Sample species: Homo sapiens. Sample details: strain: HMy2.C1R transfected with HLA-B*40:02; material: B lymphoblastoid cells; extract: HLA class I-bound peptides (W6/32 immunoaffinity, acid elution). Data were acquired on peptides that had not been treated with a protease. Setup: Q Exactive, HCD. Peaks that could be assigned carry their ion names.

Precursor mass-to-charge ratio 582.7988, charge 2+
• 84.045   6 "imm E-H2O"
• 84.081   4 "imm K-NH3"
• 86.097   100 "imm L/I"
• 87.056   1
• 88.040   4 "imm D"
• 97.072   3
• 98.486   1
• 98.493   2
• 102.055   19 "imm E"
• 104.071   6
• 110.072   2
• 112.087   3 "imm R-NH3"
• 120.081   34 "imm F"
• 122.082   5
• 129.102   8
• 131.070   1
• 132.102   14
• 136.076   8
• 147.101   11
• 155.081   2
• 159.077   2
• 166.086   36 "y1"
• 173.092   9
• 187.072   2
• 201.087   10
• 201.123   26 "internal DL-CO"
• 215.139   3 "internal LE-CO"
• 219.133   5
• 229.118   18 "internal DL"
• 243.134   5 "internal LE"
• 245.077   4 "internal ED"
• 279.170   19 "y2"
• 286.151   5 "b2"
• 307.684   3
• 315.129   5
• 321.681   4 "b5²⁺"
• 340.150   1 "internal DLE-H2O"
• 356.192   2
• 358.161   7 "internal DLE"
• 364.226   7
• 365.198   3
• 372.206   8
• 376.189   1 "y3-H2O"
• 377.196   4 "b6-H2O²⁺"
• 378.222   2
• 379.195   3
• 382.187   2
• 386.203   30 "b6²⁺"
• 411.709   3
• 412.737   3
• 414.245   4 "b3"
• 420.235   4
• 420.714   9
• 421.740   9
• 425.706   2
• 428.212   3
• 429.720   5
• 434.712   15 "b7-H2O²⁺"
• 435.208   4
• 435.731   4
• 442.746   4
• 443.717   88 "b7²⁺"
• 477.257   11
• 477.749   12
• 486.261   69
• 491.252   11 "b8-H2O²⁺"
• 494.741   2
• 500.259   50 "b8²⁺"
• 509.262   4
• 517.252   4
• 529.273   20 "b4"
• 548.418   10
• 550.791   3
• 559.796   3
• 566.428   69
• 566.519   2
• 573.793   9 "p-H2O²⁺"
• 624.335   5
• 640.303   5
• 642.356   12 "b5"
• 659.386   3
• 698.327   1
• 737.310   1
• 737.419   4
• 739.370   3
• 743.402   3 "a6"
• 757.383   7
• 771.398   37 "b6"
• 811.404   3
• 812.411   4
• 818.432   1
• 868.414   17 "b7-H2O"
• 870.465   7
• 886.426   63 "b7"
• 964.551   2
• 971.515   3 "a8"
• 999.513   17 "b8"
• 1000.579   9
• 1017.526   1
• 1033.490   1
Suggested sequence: REKDLEDLF (99%)
Theoretical neutral mass: 1163.5823 Da
Bonds covered: 7 of 8
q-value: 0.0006
Source protein: Serine/arginine-rich splicing factor 9 (SRSF9, Q13242)
Protein positions: 26-34
Precursor neutral mass: 1163.583 Da